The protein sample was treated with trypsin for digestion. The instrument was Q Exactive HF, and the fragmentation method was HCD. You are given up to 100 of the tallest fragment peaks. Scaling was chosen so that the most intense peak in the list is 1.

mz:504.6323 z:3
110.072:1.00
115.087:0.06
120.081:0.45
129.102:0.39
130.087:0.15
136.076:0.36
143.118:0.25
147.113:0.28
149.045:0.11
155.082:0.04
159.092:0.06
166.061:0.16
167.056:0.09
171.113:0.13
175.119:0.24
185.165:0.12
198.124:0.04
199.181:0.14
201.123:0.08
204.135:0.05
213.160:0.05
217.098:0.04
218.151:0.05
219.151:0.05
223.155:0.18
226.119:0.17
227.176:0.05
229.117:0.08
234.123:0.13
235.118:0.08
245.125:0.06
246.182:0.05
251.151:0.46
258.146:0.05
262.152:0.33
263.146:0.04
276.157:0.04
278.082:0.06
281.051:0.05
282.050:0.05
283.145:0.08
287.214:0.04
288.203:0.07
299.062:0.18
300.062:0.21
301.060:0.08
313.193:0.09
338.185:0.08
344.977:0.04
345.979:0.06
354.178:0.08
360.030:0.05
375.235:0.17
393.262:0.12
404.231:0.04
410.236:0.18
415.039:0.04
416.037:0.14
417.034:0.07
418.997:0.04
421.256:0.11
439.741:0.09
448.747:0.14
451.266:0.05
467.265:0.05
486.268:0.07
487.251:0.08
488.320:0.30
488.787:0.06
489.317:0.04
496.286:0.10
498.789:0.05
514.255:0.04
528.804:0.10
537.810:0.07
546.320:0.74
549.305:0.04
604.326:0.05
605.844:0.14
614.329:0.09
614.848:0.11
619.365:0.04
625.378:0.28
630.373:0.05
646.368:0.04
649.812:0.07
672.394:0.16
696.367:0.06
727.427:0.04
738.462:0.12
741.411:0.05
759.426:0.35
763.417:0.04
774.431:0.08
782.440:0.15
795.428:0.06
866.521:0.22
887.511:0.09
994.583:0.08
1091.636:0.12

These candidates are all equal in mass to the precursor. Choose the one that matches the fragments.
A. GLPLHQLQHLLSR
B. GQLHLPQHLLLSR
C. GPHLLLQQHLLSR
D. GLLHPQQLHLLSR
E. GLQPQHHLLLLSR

Choose D, GLLHPQQLHLLSR.

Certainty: 0.99
Labelled peaks:
ion	m/z
y1	175.119
y2	262.152
y3	375.235
y4	488.320
y5	625.378
y5^2+	313.193
y6	738.462
y7	866.521
y8	994.583
y9	1091.636
y9^2+	546.320
y10^2+	614.848
y10^3+	410.236
b2	171.113
b4	421.256
b6	646.368
b7	774.431
b8	887.511
y2-NH3	245.125
y8-H2O^2+	488.787
y9-NH3^2+	537.810
y10-H2O^2+	605.844
a2	143.118
a4	393.262
internal-PQQ	354.178
internal-HLLS	451.266
internal-PQQL	467.265
immonium H	110.072